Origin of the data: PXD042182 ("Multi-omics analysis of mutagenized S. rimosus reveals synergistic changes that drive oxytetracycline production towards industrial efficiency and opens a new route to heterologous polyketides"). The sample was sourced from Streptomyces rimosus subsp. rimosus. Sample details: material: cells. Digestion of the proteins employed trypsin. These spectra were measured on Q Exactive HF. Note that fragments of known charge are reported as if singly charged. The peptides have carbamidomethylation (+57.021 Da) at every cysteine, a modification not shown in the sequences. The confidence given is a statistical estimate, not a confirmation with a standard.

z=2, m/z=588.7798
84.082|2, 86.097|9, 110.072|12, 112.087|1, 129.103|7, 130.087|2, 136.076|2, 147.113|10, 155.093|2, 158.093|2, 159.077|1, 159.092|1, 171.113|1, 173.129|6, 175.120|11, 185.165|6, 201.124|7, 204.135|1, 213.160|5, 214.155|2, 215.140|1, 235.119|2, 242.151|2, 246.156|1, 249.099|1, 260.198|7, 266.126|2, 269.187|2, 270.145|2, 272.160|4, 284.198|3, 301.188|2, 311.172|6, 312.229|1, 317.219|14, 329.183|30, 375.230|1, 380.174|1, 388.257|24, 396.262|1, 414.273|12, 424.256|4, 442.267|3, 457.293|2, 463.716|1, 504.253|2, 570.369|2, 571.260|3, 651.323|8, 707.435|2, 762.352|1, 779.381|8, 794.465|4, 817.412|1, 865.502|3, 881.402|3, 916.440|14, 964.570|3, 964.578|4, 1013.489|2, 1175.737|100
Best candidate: YPHQFSGGQR (almost certain)
PTMs: none
Chemical formula: C52H73N17O15
Monoisotopic mass: 1175.5472 Da
Mass error: -1.8 ppm
Backbone bonds with an ion: 6 of 9
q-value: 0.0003
Fragment matches:
y1	175.120
y5	504.253
y6	651.323
y7	779.381
y8	916.440
y9	1013.489
y1-NH3	158.093
y7-NH3	762.352
b3-H2O	380.174
H immonium	110.072
R-NH3 immonium	112.087
Y immonium	136.076